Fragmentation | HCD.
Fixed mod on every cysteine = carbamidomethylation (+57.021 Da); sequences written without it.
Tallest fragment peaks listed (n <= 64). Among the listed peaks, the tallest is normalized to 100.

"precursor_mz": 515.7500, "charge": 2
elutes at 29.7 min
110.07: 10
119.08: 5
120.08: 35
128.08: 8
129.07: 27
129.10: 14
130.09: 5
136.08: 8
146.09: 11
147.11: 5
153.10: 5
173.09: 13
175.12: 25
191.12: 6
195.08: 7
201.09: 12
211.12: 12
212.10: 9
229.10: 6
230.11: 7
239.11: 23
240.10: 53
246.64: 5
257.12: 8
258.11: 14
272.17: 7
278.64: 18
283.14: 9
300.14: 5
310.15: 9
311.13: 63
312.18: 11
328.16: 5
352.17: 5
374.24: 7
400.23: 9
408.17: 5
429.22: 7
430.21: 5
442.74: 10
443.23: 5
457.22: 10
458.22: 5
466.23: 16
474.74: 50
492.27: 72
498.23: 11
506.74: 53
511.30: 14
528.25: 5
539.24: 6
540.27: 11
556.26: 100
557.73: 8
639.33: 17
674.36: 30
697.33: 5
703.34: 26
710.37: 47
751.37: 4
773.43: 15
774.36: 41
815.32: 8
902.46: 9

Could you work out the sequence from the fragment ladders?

The 2+ precursor at m/z 515.7500 corresponds to a neutral mass of 1029.485 Da.

In the y series, reading runs from the C-terminus and begins at water plus a proton (19.018):
y1 175.12: +156.10 = R
y2 312.18: +137.06 = H
y4 556.26: +244.08 = tentatively D + E, or M(+15.99) + P, order unknown
y5 703.34: +147.08 = F
y6 774.36: +71.02 = A
From the last y ion to the intact peptide (MH+): 256.13 = tentatively Q + Q

b series | from N-terminus | start H+ (1.007):
b2 257.12: +256.11 = tentatively Q + Q
b3 328.16: +71.04 = A

Sequence with mass gaps: [256.11 Da]AF[244.08 Da]HR.

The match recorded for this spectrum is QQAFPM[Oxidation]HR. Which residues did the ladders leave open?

256.11 = QQ (calculated 256.117)
244.08 = PM[Oxidation] (calculated 244.088)
The whole peptide comes to 1029.481 Da, against 1029.485 measured.

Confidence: very strong
Fragment matches: 556.26 = y4 | 492.27 = y4-CH4SO | 311.13 = b3-NH3 | 506.74 = parent-H2O 2+ | 240.10 = b2-NH3 | 710.37 = y6-CH4SO | 774.36 = y6 | 120.08 = imm. F | 703.34 = y5 | 175.12 = y1 | 239.11 = b2-H2O | 278.64 = y4 2+ | 639.33 = y5-CH4SO | 312.18 = y2 | 110.07 = imm. H | 457.22 = b4-H2O | 310.15 = b3-H2O | 257.12 = b2 | 539.24 = y4-NH3 | 352.17 = y5 2+ | 246.64 = y4-CH4SO 2+ | 328.16 = b3